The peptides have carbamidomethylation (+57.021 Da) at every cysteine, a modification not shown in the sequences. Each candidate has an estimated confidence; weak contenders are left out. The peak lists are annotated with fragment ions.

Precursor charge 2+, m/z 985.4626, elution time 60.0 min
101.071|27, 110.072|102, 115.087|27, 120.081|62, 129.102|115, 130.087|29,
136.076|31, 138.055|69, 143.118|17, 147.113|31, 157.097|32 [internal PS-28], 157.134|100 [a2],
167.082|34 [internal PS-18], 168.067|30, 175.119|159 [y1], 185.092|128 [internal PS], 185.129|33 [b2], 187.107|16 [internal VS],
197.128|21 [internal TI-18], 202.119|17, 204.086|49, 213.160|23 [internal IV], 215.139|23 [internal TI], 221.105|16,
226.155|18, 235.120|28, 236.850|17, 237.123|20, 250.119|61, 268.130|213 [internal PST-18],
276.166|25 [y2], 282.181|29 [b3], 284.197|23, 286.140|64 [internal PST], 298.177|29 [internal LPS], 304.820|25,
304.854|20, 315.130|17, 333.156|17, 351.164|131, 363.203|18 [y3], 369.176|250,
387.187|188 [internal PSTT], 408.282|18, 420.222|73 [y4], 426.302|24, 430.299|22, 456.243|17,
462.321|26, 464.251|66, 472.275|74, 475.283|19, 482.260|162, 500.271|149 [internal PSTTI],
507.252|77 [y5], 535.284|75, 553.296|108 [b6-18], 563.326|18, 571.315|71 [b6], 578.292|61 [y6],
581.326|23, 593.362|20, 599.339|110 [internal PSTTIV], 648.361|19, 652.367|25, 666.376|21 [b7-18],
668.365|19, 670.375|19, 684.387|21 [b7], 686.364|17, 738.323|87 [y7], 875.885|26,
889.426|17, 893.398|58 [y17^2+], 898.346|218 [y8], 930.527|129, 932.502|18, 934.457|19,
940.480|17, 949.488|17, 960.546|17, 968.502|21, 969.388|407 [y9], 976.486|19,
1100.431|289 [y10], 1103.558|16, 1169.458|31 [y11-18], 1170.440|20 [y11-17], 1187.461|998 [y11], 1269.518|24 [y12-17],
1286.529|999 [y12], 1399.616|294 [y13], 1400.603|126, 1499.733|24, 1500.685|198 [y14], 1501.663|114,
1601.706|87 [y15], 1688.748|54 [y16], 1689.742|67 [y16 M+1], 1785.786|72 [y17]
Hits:
1. ALPSTTIVSMACCASGSTR (99%)
Modifications: only the fixed ones
Formula: C78H136N24O29S3
Precursor mass error: +2.0 ppm
Bond coverage: 17 of 18
Protein: Glycogen debranching enzyme (AGL, P35573)
Residues: 640-658
Organism: Homo sapiens
Neutral mass: 1968.911 Da

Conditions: Taxonomy: Homo sapiens. Sample conditions: material: liver tissue; method: LC-MS/MS, Q Exactive HF. The fragmentation method was HCD.